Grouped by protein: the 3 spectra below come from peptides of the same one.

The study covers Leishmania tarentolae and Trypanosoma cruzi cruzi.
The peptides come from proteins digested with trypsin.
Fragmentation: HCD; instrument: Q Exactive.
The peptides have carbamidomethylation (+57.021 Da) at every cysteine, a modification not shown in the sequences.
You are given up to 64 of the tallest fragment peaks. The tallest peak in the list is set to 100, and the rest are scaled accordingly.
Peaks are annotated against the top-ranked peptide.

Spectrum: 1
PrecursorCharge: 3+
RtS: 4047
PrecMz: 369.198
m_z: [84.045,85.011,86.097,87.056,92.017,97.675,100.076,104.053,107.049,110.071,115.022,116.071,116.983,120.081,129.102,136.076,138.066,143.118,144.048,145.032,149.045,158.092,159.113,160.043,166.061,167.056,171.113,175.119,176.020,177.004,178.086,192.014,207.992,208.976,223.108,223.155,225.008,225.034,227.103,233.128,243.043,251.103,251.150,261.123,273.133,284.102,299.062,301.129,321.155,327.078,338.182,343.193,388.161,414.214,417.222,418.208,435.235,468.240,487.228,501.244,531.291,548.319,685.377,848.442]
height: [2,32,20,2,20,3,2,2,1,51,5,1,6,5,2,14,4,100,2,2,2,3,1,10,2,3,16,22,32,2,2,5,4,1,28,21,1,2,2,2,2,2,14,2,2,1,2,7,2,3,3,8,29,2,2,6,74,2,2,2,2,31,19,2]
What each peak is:
Imm-L/I 86.10
Imm-H 110.07
Imm-Y 136.08
a2 143.12
y1-NH3 158.09
b2 171.11
y1 175.12
internal-SY-CO 223.11
internal-HI-CO 223.16
internal-PY-CO 233.13
internal-SY 251.10
internal-HI 251.15
internal-PY 261.12
internal-YH-CO 273.13
internal-YH 301.13
y2-NH3 321.16
y2 338.18
y5²⁺ 343.19
internal-SYH 388.16
internal-YHI 414.21
y3-H2O 417.22
y3-NH3 418.21
y3 435.24
y7²⁺ 468.24
internal-VSYH 487.23
internal-SYHI 501.24
y4-NH3 531.29
y4 548.32
y5 685.38
y6 848.44
Interpretation: AVSYHIPYR (99%)

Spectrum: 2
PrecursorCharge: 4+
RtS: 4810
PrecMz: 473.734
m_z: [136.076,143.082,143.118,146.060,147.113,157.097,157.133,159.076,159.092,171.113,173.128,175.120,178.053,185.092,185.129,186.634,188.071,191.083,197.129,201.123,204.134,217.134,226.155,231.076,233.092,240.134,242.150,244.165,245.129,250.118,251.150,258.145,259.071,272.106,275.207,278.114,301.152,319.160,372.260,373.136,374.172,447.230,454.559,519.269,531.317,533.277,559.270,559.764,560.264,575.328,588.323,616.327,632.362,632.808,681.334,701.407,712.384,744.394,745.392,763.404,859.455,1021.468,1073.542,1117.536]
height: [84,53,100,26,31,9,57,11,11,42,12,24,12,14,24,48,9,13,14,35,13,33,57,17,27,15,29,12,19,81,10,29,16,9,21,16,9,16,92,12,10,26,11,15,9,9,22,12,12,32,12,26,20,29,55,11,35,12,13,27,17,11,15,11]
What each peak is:
b2 143.08
y1 175.12
internal-VAS-H2O 240.13
b3 242.15
internal-VAS 258.15
internal-PFE 374.17
y4 447.23
y11³⁺ 454.56
y9²⁺ 559.27
y5 575.33
y10²⁺ 632.81
y11²⁺ 681.33
y6 712.38
y7 859.46
y9 1117.54
Interpretation: AAVASMPFEEFHKNSAR (99%)

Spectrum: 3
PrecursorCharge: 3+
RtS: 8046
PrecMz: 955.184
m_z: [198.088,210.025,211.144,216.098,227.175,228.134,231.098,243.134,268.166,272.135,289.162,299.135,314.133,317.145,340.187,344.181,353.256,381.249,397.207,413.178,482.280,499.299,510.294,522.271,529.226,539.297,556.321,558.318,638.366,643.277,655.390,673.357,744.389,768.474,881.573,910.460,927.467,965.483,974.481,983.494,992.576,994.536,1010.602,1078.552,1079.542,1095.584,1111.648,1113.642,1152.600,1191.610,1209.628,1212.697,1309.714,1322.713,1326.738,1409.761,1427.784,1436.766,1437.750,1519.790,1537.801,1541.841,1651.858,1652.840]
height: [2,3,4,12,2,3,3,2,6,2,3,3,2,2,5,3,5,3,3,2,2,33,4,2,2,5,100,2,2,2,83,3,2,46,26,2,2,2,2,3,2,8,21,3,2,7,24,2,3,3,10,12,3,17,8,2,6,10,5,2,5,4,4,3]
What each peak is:
internal-TN-H2O 198.09
internal-PL 211.14
internal-TN 216.10
internal-LI 227.18
internal-NL 228.13
internal-TE 231.10
internal-LE 243.13
b3 268.17
y2-NH3 272.14
y2 289.16
internal-TNT-H2O 299.14
internal-TNT 317.15
internal-PLE 340.19
internal-TEL 344.18
a4 353.26
b4 381.25
internal-GPLE 397.21
y4 499.30
b5 510.29
y5-NH3 539.30
y5 556.32
y6-NH3 638.37
y6 655.39
b6 673.36
b7 744.39
y7 768.47
b17²⁺ 927.47
b9 994.54
y9 1010.60
b10 1095.58
y10 1111.65
b11-H2O 1191.61
b11 1209.63
y11 1212.70
y12-NH3 1309.71
b12 1322.71
y12 1326.74
y13 1427.78
b13 1436.77
b14-H2O 1519.79
b14 1537.80
y14 1541.84
b15 1651.86
Interpretation: LGPLEYAHLTNLNTNTTELIVGPLNR (99%)

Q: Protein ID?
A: Major vault protein (LtaPh_3618500, A0A640KVT9, Leishmania tarentolae).

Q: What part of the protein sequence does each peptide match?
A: LGPLEYAHLTNLNTNTTELIVGPLNR (8-33), AVSYHIPYR (481-489), AAVASMPFEEFHKNSAR (614-630).

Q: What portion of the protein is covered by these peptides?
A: 52 out of 889 residues (6%).